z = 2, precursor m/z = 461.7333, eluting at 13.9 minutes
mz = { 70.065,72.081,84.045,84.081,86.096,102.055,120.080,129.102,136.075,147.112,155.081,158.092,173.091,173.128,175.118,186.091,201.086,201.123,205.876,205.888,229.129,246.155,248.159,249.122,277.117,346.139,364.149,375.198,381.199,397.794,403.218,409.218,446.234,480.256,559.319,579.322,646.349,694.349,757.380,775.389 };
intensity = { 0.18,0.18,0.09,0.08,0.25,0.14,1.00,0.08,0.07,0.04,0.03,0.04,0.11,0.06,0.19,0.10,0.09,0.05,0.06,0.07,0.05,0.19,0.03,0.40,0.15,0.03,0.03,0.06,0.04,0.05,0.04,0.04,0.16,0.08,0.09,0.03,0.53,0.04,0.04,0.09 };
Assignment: FESLAEAR, probability 99%
Formula: C40H63N11O14
Monoisotopic mass: 921.4556 Da
Intensity explained: 76%
Bonds covered: 7 of 7
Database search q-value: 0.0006
Neutral mass: 921.452 Da
Labelled peaks:
84.045  Imm-E-18
86.096  Imm-L/I
102.055  Imm-E
120.080  Imm-F
158.092  y1-17
173.091  int AE-28
173.128  int SL-28
175.118  y1
201.086  int AE
201.123  int SL
229.129  y2-17
246.155  y2
249.122  a2
277.117  b2
346.139  b3-18
364.149  b3
375.198  y3
446.234  y4
559.319  y5
646.349  y6
757.380  y7-18
775.389  y7

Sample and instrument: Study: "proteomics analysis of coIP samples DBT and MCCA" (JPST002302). Biological source: Mus musculus. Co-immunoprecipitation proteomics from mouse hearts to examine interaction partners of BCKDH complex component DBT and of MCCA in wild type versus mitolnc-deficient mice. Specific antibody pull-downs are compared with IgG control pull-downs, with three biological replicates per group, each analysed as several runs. Sample details: genotype: wild type; treatment: anti-DBT antibody pull-down. Peptides were produced with trypsin as the protease. Run on Q Exactive, fragmented with HCD.